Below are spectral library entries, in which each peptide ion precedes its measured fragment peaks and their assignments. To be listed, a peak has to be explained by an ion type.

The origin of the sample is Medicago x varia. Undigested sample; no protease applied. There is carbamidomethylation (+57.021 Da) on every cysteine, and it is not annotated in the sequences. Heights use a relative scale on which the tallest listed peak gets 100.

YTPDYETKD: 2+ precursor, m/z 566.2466
136.076(100) (Y immonium)
237.123(45) (a2)
262.139(15) (y2)
265.118(10) (b2)
363.187(15) (y3)
376.150(24) (internal PDY)
394.161(4) (internal YET)
408.140(5) (internal DYE)
434.189(4) (y7^2)
459.185(3) (b4-18)
474.222(4) (y4-18)
477.199(8) (b4)
492.230(3) (y4)
505.193(15) (internal PDYE)
509.185(3) (internal DYET)
606.238(4) (internal PDYET)
655.293(9) (y5)
770.322(8) (y6)
867.369(7) (y7)
Conf.: 99%

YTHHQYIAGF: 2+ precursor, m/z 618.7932
120.081(61) (F immonium)
129.066(8) (internal AG)
136.076(89) (Y immonium)
166.086(100) (y1)
185.128(4) (internal IA)
223.108(54) (y2)
237.123(8) (a2)
247.129(7) (internal HH-28)
266.124(26) (internal HQ)
275.125(20) (internal HH)
294.145(5) (y3)
334.151(20) (b5^2)
376.171(5) (internal THH)
384.167(11) (b3-18)
402.179(30) (b3)
415.683(9) (b6^2)
429.188(11) (internal HQY)
504.231(7) (internal THHQ)
511.241(25) (a4)
539.236(27) (b4)
566.246(6) (internal HHQY)
639.299(11) (a5)
649.282(7) (b5-18)
667.294(52) (b5)
802.365(12) (a6)
830.357(23) (b6)
Conf.: 99%